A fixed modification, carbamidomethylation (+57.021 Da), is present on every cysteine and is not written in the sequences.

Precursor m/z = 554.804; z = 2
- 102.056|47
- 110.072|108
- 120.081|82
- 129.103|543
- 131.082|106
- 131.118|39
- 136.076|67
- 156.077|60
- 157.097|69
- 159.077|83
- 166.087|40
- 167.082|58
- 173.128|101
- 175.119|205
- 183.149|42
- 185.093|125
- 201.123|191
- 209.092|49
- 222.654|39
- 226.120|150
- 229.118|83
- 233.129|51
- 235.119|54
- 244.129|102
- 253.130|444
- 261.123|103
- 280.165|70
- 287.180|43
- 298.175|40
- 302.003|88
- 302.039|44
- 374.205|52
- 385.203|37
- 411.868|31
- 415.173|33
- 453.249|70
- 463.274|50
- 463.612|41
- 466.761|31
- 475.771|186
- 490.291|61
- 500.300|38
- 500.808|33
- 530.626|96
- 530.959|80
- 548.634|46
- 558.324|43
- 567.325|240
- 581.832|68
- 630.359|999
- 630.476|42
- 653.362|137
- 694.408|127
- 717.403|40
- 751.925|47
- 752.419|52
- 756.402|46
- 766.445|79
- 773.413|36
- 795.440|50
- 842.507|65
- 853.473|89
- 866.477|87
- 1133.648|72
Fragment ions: 156.08 is y1, 253.13 is y2, 453.25 is y4, 653.36 is y6, 766.45 is y7, 853.47 is y8, 475.77 is y9++, 159.08 is b2, 235.12 is y2-H2O, 466.76 is y9-H2O++, 131.08 is a2, 280.17 is int. PSL-H2O, 298.18 is int. PSL, 110.07 is imm H
First choice: ASPSLSLSLPH
ID confidence: high
Chemical formula: C49H81N13O16
Theoretical neutral mass: 1107.5924 Da
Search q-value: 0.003
From protein: Sorbin and SH3 domain-containing protein 1 (SORBS1, Q9BX66)
Residues: 1027-1037
Specificity: one end was not made by the enzyme
Order taken from the database: A1-S2, S6-L7, S8-L9

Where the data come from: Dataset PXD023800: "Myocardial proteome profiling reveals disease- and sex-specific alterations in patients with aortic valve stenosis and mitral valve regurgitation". Taxon: Homo sapiens. Sample conditions: run type: pooled QC; method: Q Exactive HF-X, label-free data-dependent acquisition, unfractionated. The proteins underwent trypsin digestion. Fragment ions were generated by HCD.